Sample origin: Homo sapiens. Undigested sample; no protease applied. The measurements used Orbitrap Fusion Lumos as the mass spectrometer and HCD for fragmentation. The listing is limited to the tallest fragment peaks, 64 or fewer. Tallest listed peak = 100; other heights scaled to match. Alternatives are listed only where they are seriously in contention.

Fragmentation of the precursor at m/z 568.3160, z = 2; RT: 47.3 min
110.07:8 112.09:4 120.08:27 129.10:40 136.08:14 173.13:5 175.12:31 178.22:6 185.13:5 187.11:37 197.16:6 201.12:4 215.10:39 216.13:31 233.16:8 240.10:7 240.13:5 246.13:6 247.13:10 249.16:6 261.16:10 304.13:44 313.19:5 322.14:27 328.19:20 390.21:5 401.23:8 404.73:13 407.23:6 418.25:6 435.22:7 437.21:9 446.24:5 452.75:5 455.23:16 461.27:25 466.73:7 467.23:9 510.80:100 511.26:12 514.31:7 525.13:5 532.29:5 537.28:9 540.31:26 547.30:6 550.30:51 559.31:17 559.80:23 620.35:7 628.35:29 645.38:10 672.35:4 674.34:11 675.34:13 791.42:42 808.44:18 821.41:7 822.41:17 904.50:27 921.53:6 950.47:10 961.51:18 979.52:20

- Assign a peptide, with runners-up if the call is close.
  DVLYNISRR
ID confidence: 99%

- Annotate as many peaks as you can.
  112.09 imm. R-NH3, 136.08 imm. Y, 173.13 IS-CO internal, 175.12 y1, 187.11 a2, 201.12 IS internal, 215.10 b2, 328.19 b3, 401.23 y3-NH3, 404.73 y6^2+, 418.25 y3, 452.75 y7-NH3^2+, 461.27 y7^2+, 510.80 y8^2+, 514.31 y4-NH3, 559.31 prec-H2O^2+, 559.80 prec-NH3^2+, 628.35 y5-NH3, 645.38 y5, 791.42 y6-NH3, 808.44 y6, 904.50 y7-NH3, 921.53 y7, 961.51 b8

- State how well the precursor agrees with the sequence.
  The mass error is +2.5 ppm, as the calculated m/z is 568.3146.